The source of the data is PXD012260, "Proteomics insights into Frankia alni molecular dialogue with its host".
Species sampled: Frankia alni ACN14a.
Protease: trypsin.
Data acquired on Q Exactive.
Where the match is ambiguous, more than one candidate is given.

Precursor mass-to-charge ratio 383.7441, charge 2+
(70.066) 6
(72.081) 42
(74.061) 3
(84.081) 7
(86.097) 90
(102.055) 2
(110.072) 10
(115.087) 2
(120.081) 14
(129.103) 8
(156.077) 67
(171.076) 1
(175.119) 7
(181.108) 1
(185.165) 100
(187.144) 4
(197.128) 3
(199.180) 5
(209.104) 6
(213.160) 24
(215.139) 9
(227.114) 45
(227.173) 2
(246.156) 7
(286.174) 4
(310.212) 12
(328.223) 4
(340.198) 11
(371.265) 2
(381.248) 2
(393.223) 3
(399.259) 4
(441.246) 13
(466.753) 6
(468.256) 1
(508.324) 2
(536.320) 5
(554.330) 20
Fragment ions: {"156.077": "y1 +H", "227.114": "y2 +A", "340.198": "y3 +I", "441.246": "y4 +T", "554.330": "y5 +L", "213.160": "b2 +VI", "209.104": "y2-18", "536.320": "y5-18", "185.165": "a2", "187.144": "int LT-28", "197.128": "int LT-18", "199.180": "int IL-28", "215.139": "int LT", "227.173": "int IL", "286.174": "int TIA", "310.212": "int ILT-18", "328.223": "int ILT", "399.259": "int LTIA", "72.081": "V immonium", "74.061": "T immonium", "86.097": "L/I immonium", "110.072": "H immonium"}
Putative IDs:
#1 VILTIAH	firm, 99%
Monoisotopic mass: 765.4749 Da
Intensity explained: 87%
Backbone bonds with an ion: 5 of 6
Protein match: Quinone oxidoreductase (FRAAL6600, Q0RBG3)
Residues: 305-311
Residues whose order the peaks leave open: V1-I2